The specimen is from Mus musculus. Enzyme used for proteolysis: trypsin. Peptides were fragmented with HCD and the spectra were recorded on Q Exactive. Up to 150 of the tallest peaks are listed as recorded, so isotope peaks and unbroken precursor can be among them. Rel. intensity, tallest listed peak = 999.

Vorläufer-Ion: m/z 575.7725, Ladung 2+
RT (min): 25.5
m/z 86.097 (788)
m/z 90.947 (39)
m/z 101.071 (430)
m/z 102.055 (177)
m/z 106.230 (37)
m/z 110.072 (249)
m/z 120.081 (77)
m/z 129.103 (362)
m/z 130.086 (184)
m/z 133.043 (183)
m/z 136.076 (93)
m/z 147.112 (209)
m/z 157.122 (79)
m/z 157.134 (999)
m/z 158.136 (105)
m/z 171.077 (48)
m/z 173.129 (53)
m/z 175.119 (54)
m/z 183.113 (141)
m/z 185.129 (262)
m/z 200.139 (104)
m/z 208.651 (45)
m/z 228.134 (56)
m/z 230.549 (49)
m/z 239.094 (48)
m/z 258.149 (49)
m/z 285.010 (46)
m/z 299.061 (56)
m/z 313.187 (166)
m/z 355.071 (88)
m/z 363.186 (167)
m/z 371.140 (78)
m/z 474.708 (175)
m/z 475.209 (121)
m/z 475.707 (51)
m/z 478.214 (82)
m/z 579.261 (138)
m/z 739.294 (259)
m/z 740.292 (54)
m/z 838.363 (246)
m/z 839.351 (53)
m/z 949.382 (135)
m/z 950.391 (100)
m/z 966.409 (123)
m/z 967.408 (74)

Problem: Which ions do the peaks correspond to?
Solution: y1 +K 147.11, y3 +SE 363.19, y4 +D 478.21, y5 +T 579.26, y6 +C(cam) 739.29, y7 +V 838.36, y8 +Q 966.41, b2 +AI 185.13, b3 +Q 313.19, y1-H2O 129.10, y1-NH3 130.09, y2-H2O 258.15, y8-NH3 949.38, y8-H2O 2+ 474.71, a2 157.13, internal QV-CO 200.14, internal QV 228.13, imm(L/I) 86.10, imm(Q) 101.07, imm(E) 102.06, imm(C(cam)) 133.04, a2 isotope 158.14, y8-H2O 2+ isotope 475.21, y8-H2O 2+ 2nd isotope 475.71, y6 isotope 740.29, y8-NH3 isotope 950.39, y8 isotope 967.41

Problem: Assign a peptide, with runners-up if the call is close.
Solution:
  AIQVC(cam)TDSEK - 0.99

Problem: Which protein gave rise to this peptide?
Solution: Protein Aster-B (Gramd1b, Q80TI0), residues 171 to 180.